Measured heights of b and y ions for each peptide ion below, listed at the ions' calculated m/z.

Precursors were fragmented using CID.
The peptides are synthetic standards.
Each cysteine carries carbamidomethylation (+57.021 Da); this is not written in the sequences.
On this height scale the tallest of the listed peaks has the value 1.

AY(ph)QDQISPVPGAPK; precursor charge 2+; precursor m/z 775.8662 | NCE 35
244.1656: 0.070 y2
315.2027: 0.050 y3
372.2242: 0.040 y4
443.1326: 0.040 b3
469.2769: 1.000 y5
558.1595: 0.060 b4
568.3453: 0.020 y6
618.8328: 0.030 y12^2+
665.3981: 0.270 y7
686.2181: 0.110 b5
740.3476: 0.030 y13^2+
752.4301: 0.840 y8
799.3022: 0.500 b6
865.5142: 0.150 y9
886.3342: 0.150 b7
993.5728: 0.050 y10
1082.4554: 0.840 b9
1108.5997: 0.050 y11
1179.5082: 0.020 b10
1236.6583: 0.050 y12
1307.5668: 0.210 b12

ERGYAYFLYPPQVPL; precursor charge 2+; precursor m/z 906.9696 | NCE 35
553.3344: 0.010 y5
650.3872: 1.000 y6
740.3362: 0.060 b6
743.3617: 0.030 b12^2+
792.8959: 0.570 b13^2+
813.4505: 0.120 y7
841.4223: 0.030 b14^2+
887.4046: 0.020 b7
1000.4887: 0.140 b8
1073.6030: 0.040 y9
1163.5520: 0.900 b9
1260.6047: 0.020 b10
1485.7162: 0.020 b12
1584.7845: 0.180 b13

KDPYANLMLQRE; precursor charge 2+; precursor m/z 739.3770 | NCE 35
244.1292: 0.100 b2
304.1616: 0.050 y2
432.2201: 0.100 y3
487.7580: 0.010 y8^2+
504.2453: 0.040 b4
545.3042: 0.230 y4
569.2897: 0.010 y9^2+
575.2824: 0.080 b5
617.8161: 0.740 y10^2+
665.8505: 0.260 b11^2+
675.3295: 0.160 y11^2+
676.3447: 0.340 y5
689.3253: 0.020 b6
789.4287: 0.170 y6
802.4094: 0.060 b7
903.4717: 0.400 y7
933.4499: 0.060 b8
974.5088: 0.370 y8
1046.5339: 0.060 b9
1137.5721: 0.100 y9
1174.5925: 0.040 b10
1234.6249: 1.000 y10
1349.6519: 0.230 y11

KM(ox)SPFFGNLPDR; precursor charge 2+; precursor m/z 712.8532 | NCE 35
276.1376: 0.077 b2
387.1987: 0.385 y3
500.2827: 0.154 y4
531.7720: 0.231 y9^2+
575.2880: 0.077 y10^2+
614.3256: 0.077 y5
648.8057: 0.461 y11^2+
671.3471: 0.539 y6
754.3593: 0.077 b6
818.4155: 0.308 y7
965.4839: 0.077 y8
1038.5077: 0.231 b9
1062.5367: 1.000 y9
1149.5687: 0.846 y10
1250.5874: 0.308 b11
1296.6041: 0.461 y11

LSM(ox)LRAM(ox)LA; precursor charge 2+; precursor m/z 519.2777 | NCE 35
201.1234: 0.070 b2
203.1390: 0.130 y2
345.7020: 0.010 y6^2+
348.1588: 0.050 b3
350.1744: 0.040 y3
418.2119: 0.450 b7^2+
419.2197: 0.260 y7^2+
421.2115: 0.090 y4
461.2428: 0.670 b4
462.7357: 0.470 y8^2+
474.7539: 1.000 b8^2+
577.3126: 0.200 y5
617.3439: 0.170 b5
688.3810: 0.080 b6
690.3967: 0.230 y6
835.4164: 0.470 b7
837.4321: 0.240 y7
924.4641: 0.090 y8

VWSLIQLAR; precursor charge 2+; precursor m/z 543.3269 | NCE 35
175.1190: 0.030 y1
246.1561: 0.090 y2
286.1550: 0.350 b2
359.2401: 0.080 y3
373.1870: 0.060 b3
486.2711: 0.050 b4
487.2987: 0.250 y4
493.7927: 0.080 y8^2+
599.3552: 0.090 b5
600.3828: 0.260 y5
713.4669: 0.120 y6
727.4138: 0.050 b6
800.4988: 1.000 y7
840.4978: 0.090 b7
911.5349: 0.060 b8
986.5782: 0.020 y8

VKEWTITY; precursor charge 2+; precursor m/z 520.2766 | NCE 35
182.0812: 0.390 y1
228.1707: 0.090 b2
283.1288: 0.620 y2
357.2133: 0.060 b3
396.2129: 0.070 y3
429.7396: 0.220 b7^2+
497.2606: 0.240 y4
543.2925: 0.300 b4
644.3402: 0.130 b5
683.3399: 0.060 y5
757.4243: 0.680 b6
812.3825: 0.180 y6
858.4720: 1.000 b7
940.4775: 0.030 y7

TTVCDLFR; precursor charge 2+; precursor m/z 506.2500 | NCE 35
175.1190: 0.130 y1
203.1026: 0.230 b2
302.1711: 0.030 b3
322.1874: 0.150 y2
355.6682: 0.010 y5^2+
405.2024: 0.660 y6^2+
435.2714: 0.080 y3
455.7262: 0.080 y7^2+
462.2017: 0.050 b4
550.2984: 0.200 y4
577.2286: 0.040 b5
690.3127: 0.030 b6
710.3290: 0.800 y5
809.3975: 1.000 y6
837.3811: 0.030 b7
910.4451: 0.020 y7

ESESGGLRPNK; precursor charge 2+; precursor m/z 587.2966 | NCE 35
217.0819: 0.097 b2
261.1557: 0.097 y2
314.2005: 0.032 y5^2+
342.7112: 0.032 y6^2+
346.1245: 0.081 b3
358.2085: 0.468 y3
371.2219: 0.081 y7^2+
408.6960: 0.065 b8^2+
414.7379: 0.323 y8^2+
433.1565: 0.065 b4
457.2223: 0.081 b9^2+
479.2592: 0.403 y9^2+
514.3096: 0.419 y4
522.7753: 1.000 y10^2+
547.1995: 0.161 b6
627.3937: 0.129 y5
660.2835: 0.081 b7
684.4152: 0.306 y6
741.4366: 0.516 y7
816.3846: 0.468 b8
828.4686: 0.548 y8
957.5112: 0.161 y9
1027.4803: 0.258 b10
1044.5432: 0.048 y10

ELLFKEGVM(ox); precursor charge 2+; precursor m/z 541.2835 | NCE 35
166.0532: 0.180 y1
243.1339: 0.190 b2
265.1216: 0.060 y2
322.1431: 0.100 y3
356.2180: 0.120 b3
363.6782: 0.020 y6^2+
420.2202: 0.410 y7^2+
451.1857: 0.210 y4
458.7606: 0.060 b8^2+
476.7622: 0.030 y8^2+
503.2864: 0.060 b4
579.2807: 1.000 y5
631.3813: 0.010 b5
726.3491: 0.820 y6
760.4240: 0.010 b6
817.4454: 0.010 b7
839.4332: 0.340 y7
916.5139: 0.110 b8

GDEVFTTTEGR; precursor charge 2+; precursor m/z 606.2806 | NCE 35
173.0557: 0.010 b2
232.1404: 0.070 y2
302.0983: 0.140 b3
361.1830: 0.110 y3
401.1667: 0.290 b4
462.2307: 0.210 y4
520.2563: 0.110 y9^2+
548.2351: 0.290 b5
563.2784: 0.260 y5
649.2828: 0.130 b6
664.3260: 0.610 y6
750.3304: 0.110 b7
811.3945: 1.000 y7
851.3781: 0.050 b8
910.4629: 0.130 y8
980.4207: 0.060 b9
1037.4421: 0.020 b10

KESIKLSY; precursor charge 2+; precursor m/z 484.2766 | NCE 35
182.0812: 0.400 y1
258.1448: 0.120 b2
269.1132: 0.510 y2
293.6816: 0.010 b5^2+
312.1918: 0.040 y5^2+
345.1768: 0.040 b3
350.2236: 0.050 b6^2+
355.7078: 0.020 y6^2+
382.1973: 0.090 y3
393.7396: 0.280 b7^2+
420.2291: 0.020 y7^2+
458.2609: 0.250 b4
510.2922: 0.230 y4
586.3559: 0.290 b5
623.3763: 0.120 y5
699.4399: 0.350 b6
710.4083: 0.860 y6
786.4720: 0.280 b7
839.4509: 1.000 y7

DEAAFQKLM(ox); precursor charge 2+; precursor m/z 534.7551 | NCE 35
166.0532: 0.060 y1
245.0768: 0.300 b2
279.1373: 0.080 y2
316.1139: 0.500 b3
341.6833: 0.060 y5^2+
377.2018: 0.020 y6^2+
387.1510: 0.540 b4
395.6901: 0.010 b7^2+
407.2323: 0.250 y3
412.7204: 0.210 y7^2+
452.2322: 0.030 b8^2+
477.2417: 0.120 y8^2+
662.2780: 0.190 b6
682.3593: 1.000 y5
753.3964: 0.450 y6
790.3730: 0.060 b7
824.4335: 0.330 y7
903.4570: 0.310 b8

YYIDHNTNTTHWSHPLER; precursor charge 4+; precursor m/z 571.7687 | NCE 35
175.1190: 0.020 y1
257.6528: 0.120 y4^2+
304.1616: 0.020 y2
326.1823: 0.010 y5^2+
327.1339: 0.100 b2
354.5140: 0.020 y8^3+
369.6983: 0.010 y6^2+
388.1966: 0.020 y9^3+
417.2456: 0.030 y3
421.8792: 0.020 y10^3+
440.2180: 0.020 b3
454.2009: 0.020 b7^2+
459.8935: 0.010 y11^3+
462.7379: 0.040 y7^2+
493.5760: 0.030 y12^3+
511.2223: 0.010 b8^2+
514.2984: 0.110 y4
516.2285: 0.020 b12^3+
531.2674: 0.170 y8^2+
545.2392: 0.030 b13^3+
555.2449: 0.070 b4
561.7462: 0.020 b9^2+
577.2766: 0.110 y14^3+
581.7913: 0.050 y9^2+
590.9255: 0.030 b14^3+
612.2700: 0.020 b10^2+
615.6190: 0.180 y15^3+
623.2764: 0.010 b15^3+
632.3151: 0.070 y10^2+
651.3573: 0.020 y5
653.3137: 1.000 y16^3+
660.9711: 0.020 b16^3+
680.7994: 0.020 b11^2+
689.3365: 0.050 y11^2+
692.3038: 0.020 b5
707.6681: 0.330 y17^3+
738.3893: 0.050 y6
739.8604: 0.040 y12^2+
796.8818: 0.050 y13^2+
817.3552: 0.020 b13^2+
865.4113: 0.020 y14^2+
885.8846: 0.100 b14^2+
922.9248: 0.010 y15^2+
924.4686: 0.030 y7